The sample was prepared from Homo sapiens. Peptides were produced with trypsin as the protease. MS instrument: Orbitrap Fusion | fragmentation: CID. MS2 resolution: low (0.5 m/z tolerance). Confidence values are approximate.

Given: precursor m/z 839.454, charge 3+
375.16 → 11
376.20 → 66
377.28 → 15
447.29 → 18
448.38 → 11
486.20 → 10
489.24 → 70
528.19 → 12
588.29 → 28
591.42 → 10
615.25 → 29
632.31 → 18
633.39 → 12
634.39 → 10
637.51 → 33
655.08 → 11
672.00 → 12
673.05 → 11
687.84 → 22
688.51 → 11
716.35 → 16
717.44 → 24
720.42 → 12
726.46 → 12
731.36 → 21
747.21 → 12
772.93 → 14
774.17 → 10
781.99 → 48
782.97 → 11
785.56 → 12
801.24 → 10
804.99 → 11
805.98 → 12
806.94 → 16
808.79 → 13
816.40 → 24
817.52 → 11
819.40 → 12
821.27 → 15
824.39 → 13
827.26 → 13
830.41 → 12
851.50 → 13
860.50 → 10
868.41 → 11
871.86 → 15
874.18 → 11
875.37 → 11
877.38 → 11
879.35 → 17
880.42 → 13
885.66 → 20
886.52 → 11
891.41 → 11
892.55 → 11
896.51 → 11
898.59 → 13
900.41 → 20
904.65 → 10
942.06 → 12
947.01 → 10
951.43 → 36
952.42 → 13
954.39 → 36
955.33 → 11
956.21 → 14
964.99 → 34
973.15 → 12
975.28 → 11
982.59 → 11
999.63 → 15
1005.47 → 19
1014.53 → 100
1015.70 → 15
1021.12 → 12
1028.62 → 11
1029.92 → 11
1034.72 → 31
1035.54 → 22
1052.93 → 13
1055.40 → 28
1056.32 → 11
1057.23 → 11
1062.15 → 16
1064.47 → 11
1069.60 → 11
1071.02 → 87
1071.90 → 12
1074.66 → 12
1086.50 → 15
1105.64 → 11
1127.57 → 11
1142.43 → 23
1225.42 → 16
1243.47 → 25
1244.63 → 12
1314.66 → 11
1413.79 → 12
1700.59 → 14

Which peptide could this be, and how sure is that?
VEEQEPELTSTPNFVVEVIK(+229.16)
Estimated probability: 90%

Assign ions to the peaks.
b_18++ 1014.53, b_19++ 1071.02, y_2 489.24, y_1 376.20, y_12++ 781.99, y_15++ 951.43, b_8 954.39, b_17++ 964.99, y_9++ 637.51, b_5 615.25, b_9 1055.40, y_3 588.29, b_11 1243.47, y_4 717.44, y_5 816.40, b_10 1142.43, y_10++ 687.84, y_11++ 731.36, b_16++ 900.41, b_19-H2O++ 1062.15, y_1 iso1 377.28, b_11 iso1 1244.63, b_8 iso1 955.33, b_9 iso1 1056.32, y_5 iso1 817.52, b_14++ 801.24, b_4 486.20

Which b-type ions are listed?
b4, b5, b8, b9, b10, b11, b14, b16, b17, b18 and b19.

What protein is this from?
Complement component 1 Q subcomponent-binding protein, mitochondrial (C1QBP, Q07021), residues 155 to 174.

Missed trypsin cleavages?
Count: 0.

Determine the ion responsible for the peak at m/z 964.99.
It is b_17++ at m/z 964.99: the first 17 residues (VEEQEPELTSTPNFVVE), charge 2+.